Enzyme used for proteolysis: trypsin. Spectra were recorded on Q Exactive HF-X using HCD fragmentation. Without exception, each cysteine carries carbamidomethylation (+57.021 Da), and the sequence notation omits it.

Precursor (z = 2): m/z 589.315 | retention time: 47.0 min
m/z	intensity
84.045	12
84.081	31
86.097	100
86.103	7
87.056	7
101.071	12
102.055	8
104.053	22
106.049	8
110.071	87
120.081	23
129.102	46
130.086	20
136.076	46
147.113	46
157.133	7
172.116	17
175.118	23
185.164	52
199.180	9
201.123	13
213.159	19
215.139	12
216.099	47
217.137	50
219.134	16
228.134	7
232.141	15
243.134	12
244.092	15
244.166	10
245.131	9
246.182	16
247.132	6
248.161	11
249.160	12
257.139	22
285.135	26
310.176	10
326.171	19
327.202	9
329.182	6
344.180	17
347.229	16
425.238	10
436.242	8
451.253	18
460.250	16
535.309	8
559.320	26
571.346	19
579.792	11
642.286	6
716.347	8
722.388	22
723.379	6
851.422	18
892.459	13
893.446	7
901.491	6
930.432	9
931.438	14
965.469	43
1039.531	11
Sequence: VLNEYVVEGR
Estimated confidence: 0.99
Mods: none
Molecular formula: C52H84N14O17
Matched intensity: 34%
Residues whose order the peaks leave open: V1-L2, V7-E8
Ions assigned: 84.045 = immonium E-H2O; 86.097 = immonium L/I; 87.056 = immonium N; 102.055 = immonium E; 136.076 = immonium Y; 175.118 = y1; 185.164 = a2; 213.159 = b2; 232.141 = y2; 310.176 = b3-NH3; 327.202 = b3; 460.250 = y4; 559.320 = y5; 722.388 = y6; 851.422 = y7; 965.469 = y8